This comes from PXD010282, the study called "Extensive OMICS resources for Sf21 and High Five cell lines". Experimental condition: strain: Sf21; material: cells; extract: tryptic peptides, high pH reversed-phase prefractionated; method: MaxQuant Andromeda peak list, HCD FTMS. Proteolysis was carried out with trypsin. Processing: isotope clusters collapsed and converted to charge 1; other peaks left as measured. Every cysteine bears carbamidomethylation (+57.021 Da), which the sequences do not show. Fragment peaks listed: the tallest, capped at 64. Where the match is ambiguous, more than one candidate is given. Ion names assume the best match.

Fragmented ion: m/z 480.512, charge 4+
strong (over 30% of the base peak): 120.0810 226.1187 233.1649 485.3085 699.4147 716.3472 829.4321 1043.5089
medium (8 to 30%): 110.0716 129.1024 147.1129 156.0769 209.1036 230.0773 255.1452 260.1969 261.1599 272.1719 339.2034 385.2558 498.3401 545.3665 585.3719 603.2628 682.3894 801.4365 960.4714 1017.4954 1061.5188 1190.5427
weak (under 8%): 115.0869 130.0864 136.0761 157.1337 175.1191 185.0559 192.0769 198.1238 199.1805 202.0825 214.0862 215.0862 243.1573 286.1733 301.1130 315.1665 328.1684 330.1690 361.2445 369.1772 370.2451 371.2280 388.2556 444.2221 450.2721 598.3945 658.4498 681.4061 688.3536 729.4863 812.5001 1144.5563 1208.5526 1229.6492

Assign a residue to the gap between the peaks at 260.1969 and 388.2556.
The gap is 128.0587, which matches glutamine (Q), residue mass 128.0586.

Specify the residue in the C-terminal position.
Lysine (K).

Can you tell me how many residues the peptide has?
16 residues long.

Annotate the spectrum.
147.1129 is y1 | 260.1969 is y2 | 388.2556 is y3 | 485.3085 is y4 | 243.1573 is y4 2+ | 598.3945 is y5 | 209.1036 is b2 | 603.2628 is b5 | 716.3472 is b6 | 829.4321 is b7 | 960.4714 is b8 | 1061.5188 is b9 | 1208.5526 is b10 | 129.1024 is y1-H2O | 130.0864 is y1-NH3 | 370.2451 is y3-H2O | 371.2280 is y3-NH3 | 1043.5089 is b9-H2O | 1144.5563 is b10-CH4SO | 1190.5427 is b10-H2O | 688.3536 is a6 | 801.4365 is a7 | 339.2034 is int. LPQ | 110.0716 is imm. H

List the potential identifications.
AHQEHIIMTM(ox)ILPQIK
Est. probability: 0.99
Could also be: n/a

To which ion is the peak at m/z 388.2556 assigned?
For m/z 388.2556, the assignment is y3: the last 3 residues (QIK), charge 1+.